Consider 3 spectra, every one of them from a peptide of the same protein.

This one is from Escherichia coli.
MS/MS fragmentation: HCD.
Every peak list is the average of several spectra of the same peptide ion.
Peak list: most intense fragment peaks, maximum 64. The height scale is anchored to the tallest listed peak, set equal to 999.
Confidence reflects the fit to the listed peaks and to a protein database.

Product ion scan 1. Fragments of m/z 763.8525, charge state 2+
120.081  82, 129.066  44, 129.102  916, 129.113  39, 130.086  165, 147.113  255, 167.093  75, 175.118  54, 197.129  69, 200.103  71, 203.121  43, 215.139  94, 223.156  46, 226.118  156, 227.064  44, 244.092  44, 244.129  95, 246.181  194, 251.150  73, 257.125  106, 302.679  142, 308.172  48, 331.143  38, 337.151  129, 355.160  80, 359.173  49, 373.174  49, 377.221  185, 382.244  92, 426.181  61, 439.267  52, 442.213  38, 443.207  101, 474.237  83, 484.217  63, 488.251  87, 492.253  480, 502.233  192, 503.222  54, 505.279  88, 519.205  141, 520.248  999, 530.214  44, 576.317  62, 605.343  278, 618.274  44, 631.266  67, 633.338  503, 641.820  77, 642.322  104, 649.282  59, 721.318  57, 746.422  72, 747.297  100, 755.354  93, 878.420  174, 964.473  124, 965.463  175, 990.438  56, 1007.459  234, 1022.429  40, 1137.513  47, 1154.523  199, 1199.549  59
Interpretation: EDKFENMGAQMVK
Estimated probability: 99%
Other candidates: nothing close
Fragment matches:
120.081	imm. F
129.066	int. GA
129.102	y(1)-H2O
130.086	y(1)-NH3
147.113	y(1)
200.103	int. AQ
227.064	b(2)-H2O
244.092	int. EN
244.129	int. DK
246.181	y(2)
257.125	int. GAQ
331.143	int. AQM
355.160	b(3)-H2O
359.173	int. QMV
373.174	b(3)
377.221	y(3)
488.251	y(4)-NH3
502.233	b(4)-H2O
505.279	y(4)
520.248	int. DKFE
576.317	y(5)
631.266	b(5)-H2O
633.338	y(6)
641.820	y(11) 2+
642.322	y(11) 2+ 13C
649.282	b(5)
878.420	y(8)
990.438	y(9)-NH3
1007.459	y(9)
1022.429	b(9)
1137.513	y(10)-NH3
1154.523	y(10)

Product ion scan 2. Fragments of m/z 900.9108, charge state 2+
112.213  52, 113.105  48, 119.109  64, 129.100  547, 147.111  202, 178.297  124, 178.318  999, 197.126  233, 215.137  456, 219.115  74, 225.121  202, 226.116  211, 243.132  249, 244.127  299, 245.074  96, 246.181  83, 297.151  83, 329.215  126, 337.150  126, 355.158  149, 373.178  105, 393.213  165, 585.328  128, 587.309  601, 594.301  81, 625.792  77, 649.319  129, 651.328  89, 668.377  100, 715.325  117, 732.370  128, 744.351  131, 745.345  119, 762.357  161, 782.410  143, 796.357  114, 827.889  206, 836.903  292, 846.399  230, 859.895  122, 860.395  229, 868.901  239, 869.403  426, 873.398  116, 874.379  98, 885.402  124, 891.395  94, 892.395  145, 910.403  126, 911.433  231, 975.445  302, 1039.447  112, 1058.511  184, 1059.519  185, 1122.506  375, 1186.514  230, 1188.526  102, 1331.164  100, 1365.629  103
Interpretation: ELEDKFENM[Oxidation]GAQM[Oxidation]VK
Estimated probability: 99%
Other candidates: nothing close
Fragment matches:
129.100	y(1)-H2O
147.111	y(1)
215.137	a(2)
225.121	b(2)-H2O
243.132	b(2)
246.181	y(2)
329.215	y(3)-CH4SO
393.213	y(3)
585.328	y(6)-CH4SO
649.319	y(6)
715.325	y(12) 2+
732.370	y(7)-CH4SO
744.351	b(6)-H2O
745.345	b(6)-NH3
762.357	b(6)
796.357	y(7)
846.399	y(8)-CH4SO
868.901	precursor-CH4SO 2+
869.403	precursor-CH4SO 2+ 13C
873.398	b(7)-H2O
874.379	b(7)-NH3
891.395	b(7)
892.395	precursor-NH3 2+
910.403	y(8)
975.445	y(9)-CH4SO
1039.447	y(9)
1122.506	y(10)-CH4SO
1186.514	y(10)
1365.629	y(12)-CH4SO

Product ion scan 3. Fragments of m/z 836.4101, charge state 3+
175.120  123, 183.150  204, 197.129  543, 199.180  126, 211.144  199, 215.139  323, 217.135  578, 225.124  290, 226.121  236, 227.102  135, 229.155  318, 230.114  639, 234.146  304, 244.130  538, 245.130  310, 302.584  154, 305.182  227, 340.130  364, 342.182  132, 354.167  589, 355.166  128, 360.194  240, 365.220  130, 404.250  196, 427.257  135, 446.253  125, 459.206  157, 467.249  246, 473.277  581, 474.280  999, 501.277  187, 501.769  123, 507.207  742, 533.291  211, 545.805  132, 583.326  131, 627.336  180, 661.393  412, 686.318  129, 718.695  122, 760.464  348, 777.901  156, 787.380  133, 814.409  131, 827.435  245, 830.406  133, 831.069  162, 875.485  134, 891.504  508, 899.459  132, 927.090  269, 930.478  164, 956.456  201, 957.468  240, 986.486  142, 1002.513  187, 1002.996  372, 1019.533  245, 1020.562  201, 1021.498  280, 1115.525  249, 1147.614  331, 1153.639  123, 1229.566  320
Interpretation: E[Glu->pyro-Glu]IELEDKFENMGAQMVKEVASK
Estimated probability: 99%
Other candidates: nothing close
Fragment matches:
197.129	a(2)
225.124	b(2)
234.146	y(2)
305.182	y(3)
354.167	b(3)
355.166	b(3) 13C
404.250	y(4)
446.253	y(8) 2+
467.249	b(4)
501.277	y(9)-H2O 2+
501.769	y(9)-NH3 2+
533.291	y(5)
545.805	y(10) 2+
661.393	y(6)
718.695	y(19) 3+
760.464	y(7)
830.406	precursor-H2O 3+
891.504	y(8)
956.456	y(17) 2+
986.486	b(8)
1002.513	y(9)-NH3
1019.533	y(9)
1115.525	b(9)
1147.614	y(11)
1229.566	b(10)

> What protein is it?
Chaperonin GroEL (groEL, P0A6F5).

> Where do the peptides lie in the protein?
EIELEDKFENMGAQMVKEVASK (59-80), ELEDKFENMGAQMVK (61-75), EDKFENMGAQMVK (63-75).

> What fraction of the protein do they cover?
The covered part amounts to 22 of 548 residues (4%).